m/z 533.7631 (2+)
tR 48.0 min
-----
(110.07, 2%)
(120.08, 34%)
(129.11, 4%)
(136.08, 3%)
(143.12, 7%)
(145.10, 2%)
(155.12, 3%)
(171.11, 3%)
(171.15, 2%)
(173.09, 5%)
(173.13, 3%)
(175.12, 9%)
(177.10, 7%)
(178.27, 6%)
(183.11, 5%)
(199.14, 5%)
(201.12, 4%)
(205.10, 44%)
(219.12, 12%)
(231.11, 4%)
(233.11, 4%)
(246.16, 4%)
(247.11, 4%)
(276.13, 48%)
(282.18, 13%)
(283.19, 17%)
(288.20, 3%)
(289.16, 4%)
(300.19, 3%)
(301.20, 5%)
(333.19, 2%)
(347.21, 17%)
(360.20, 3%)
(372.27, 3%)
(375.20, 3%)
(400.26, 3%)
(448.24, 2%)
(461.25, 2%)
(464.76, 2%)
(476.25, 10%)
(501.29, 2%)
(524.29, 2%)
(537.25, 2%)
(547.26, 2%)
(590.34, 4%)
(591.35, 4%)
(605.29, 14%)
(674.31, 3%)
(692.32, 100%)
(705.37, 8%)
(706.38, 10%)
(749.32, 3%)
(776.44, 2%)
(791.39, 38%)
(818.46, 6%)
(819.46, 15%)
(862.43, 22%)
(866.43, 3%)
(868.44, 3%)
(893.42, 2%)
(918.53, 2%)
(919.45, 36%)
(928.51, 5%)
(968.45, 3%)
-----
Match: FGAVSEETAR
How sure: confident, 99%
Modified residues: none | Formula: C45H71N13O17 | Monoisotopic mass: 1065.5091 Da | Bonds covered: 9 of 9 | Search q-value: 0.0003 | From protein: Competence-damage associated protein (cinA2, Q2K8V6) | Protein positions: 77-86 | Protein's organism: Rhizobium etli | Residues whose order the peaks leave open: none
What each peak is: 120.08 = immonium F; 143.12 = internal AV-CO; 145.10 = internal TA-CO; 171.11 = internal AV; 173.09 = internal TA; 175.12 = y(1); 177.10 = a(2); 205.10 = b(2); 246.16 = y(2); 276.13 = b(3); 347.21 = y(3); 375.20 = b(4); 476.25 = y(4); 605.29 = y(5); 674.31 = y(6)-H2O; 692.32 = y(6); 791.39 = y(7); 862.43 = y(8); 919.45 = y(9)

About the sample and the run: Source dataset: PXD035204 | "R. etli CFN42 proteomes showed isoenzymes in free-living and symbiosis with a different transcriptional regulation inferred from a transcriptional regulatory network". The sample was sourced from Rhizobium etli CFN 42. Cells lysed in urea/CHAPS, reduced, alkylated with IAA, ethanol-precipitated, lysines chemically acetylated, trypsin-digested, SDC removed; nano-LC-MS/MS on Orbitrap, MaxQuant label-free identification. Conditions of this sample: strain: CFN42; material: free-living cells; setting: free-living culture; time: 6 h growth; medium: minimal medium with ammonium chloride and succinate. The proteins underwent trypsin digestion. Instrument = LTQ; fragmentation = HCD.